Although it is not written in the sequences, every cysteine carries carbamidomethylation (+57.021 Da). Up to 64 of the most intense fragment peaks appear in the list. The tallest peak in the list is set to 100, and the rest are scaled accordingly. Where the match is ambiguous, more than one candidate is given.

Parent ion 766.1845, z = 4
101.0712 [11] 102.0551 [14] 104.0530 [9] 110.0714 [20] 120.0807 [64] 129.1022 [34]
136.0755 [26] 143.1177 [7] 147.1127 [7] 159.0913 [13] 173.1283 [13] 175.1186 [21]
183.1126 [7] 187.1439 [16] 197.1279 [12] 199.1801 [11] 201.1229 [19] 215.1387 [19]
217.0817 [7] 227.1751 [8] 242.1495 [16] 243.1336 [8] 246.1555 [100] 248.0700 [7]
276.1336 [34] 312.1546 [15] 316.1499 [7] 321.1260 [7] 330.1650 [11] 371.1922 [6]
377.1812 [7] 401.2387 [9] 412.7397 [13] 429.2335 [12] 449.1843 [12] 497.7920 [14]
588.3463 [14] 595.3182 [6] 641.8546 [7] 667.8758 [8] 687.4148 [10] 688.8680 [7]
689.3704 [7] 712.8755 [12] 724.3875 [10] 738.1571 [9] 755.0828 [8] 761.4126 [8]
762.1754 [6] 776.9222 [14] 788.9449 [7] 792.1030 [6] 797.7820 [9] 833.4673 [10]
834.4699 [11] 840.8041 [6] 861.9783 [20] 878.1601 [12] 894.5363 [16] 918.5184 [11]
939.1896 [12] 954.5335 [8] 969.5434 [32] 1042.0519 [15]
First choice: ISEVLQKLQNEILKDLSDGIHVVKDAR with an M+1 precursor
Chance of being right: 90%
Intensity explained: 54%; Measured neutral mass: 3060.709 Da (M+1 peak); Order not shown by the fragments: I1-S2, L5-Q6, L8-N10, D15-D18, G19-I20, V23-D25
Peak assignments:
246.16 y2
175.12 y1
110.07 Imm-H
201.12 b2
215.14 int EI-CO
242.15 int LQ
894.54 b8-NH3
312.15 b3-H2O
497.79 y9(2+)
588.35 y5
102.06 Imm-E
776.92 y14(2+)
173.13 a2
412.74 y7(2+)
878.16 y23(3+)
712.88 y13(2+)
429.23 b4
939.19 b25(3+)
330.17 b3
101.07 Imm-Q
199.18 int IL-CO
687.41 y6
833.47 y15(2+)
797.78 y21(3+)
401.24 a4
227.18 int IL
243.13 int EI
954.53 y17(2+)
755.08 y20(3+)
641.85 b11(2+)
217.08 int SE
316.15 int SEV
183.11 b2-H2O
792.10 b21(3+)

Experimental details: The sample was taken from Homo sapiens. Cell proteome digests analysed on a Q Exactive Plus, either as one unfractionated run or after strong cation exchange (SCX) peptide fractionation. Proteins were subjected to digestion with trypsin. The method of fragmentation was HCD.